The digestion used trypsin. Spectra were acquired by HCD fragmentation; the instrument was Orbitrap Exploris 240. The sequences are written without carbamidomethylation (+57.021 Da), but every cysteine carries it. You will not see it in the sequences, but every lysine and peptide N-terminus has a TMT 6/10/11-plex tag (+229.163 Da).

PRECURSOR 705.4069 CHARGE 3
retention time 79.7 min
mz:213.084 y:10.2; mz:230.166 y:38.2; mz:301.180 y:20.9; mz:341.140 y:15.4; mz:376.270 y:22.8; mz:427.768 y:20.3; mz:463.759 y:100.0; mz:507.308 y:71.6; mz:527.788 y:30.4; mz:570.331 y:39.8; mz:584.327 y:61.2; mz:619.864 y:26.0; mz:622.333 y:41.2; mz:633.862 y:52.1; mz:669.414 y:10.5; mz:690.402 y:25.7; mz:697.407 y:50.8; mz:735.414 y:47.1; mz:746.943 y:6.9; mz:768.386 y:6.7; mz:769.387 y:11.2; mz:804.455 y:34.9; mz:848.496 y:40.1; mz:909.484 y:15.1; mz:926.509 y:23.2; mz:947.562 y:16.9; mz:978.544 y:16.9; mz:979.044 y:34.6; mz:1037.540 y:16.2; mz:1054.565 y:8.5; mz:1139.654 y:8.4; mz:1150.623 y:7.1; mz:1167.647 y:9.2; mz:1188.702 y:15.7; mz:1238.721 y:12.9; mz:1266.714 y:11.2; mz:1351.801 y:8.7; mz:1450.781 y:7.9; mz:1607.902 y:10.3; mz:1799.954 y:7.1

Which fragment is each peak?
{"y1 +K": 376.27, "y2 +M": 507.31, "y3 +D": 622.33, "y4 +L": 735.41, "y5 +I": 848.50, "y6 +V": 947.56, "y8 +QL": 1188.70, "b4++": 301.18, "b7 +IPD": 926.51, "b7++": 463.76, "b8 +Q": 1054.57, "b8++": 527.79, "b9 +L": 1167.65, "b9++": 584.33, "b10 +V": 1266.71, "b10++": 633.86, "b11++ +I": 690.40, "b12++ +L": 746.94, "b13 +D": 1607.90, "b13++": 804.46, "b5-NH3": 697.41, "b7-NH3": 909.48, "b8-NH3": 1037.54, "b9-NH3": 1150.62, "a9": 1139.65, "a10": 1238.72, "internal PD": 213.08, "internal PDQ": 341.14, "whole tag": 230.17}

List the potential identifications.
GTGRIPDQLVILDMK
Confidence: 0.99